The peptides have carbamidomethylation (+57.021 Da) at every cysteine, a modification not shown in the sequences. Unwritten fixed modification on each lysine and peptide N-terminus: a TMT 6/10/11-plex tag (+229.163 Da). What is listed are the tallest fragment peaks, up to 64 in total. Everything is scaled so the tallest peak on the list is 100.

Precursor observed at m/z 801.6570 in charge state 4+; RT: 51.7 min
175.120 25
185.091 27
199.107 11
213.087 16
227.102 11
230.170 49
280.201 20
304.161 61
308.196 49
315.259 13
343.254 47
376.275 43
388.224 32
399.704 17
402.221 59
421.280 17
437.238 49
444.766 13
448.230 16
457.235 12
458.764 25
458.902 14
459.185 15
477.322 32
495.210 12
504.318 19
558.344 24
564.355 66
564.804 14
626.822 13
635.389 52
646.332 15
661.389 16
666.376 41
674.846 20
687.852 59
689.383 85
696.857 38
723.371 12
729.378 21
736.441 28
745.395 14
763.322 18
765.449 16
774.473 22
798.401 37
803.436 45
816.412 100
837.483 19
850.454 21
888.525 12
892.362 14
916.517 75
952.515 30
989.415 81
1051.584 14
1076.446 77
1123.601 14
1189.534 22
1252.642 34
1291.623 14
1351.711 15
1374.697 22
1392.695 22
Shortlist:
1. AHLDHIPDYTPPLLTTISPEQESDER [0.99]
Chemical formula: C138[13C]4H220N35[15N]O48
Theoretical neutral mass: 3202.5985 Da
Mass error: +0.1 ppm
Cleavages seen: 14 of 25
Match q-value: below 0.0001
Neutral mass: 3202.599 Da
Order not fixed by the main ion series: A1-D4, P7-D8, P11-L13, L14-T16, Q21-D24
Ions assigned:
y1 +R	175.12
y2 +E	304.16
y6	763.32
y7 +E	892.36
y8 +P	989.42
y8^2+	495.21
y9 +S	1076.45
y10 +I	1189.53
b4	666.38
b5 +H	803.44
b5^2+	402.22
b6 +I	916.52
b6^2+	458.76
b8^2+ +PD	564.80
b9^2+ +Y	646.33
b10 +T	1392.70
b10^2+	696.86
b13^2+ +PPL	850.45
b10-18	1374.70
b10-18^2+	687.85
a6	888.53
internal-PPL	308.20
internal-PPLL	421.28
whole tag	230.17

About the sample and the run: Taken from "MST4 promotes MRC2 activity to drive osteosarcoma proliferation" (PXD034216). The sample analysed here came from Homo sapiens. Experimental condition: strain: SaOS-2; material: osteosarcoma cells; tmt mix: MST4 overexpression and empty vector control, three replicates each. The proteins had been digested by trypsin. MS instrument: Orbitrap Fusion | fragmentation: HCD.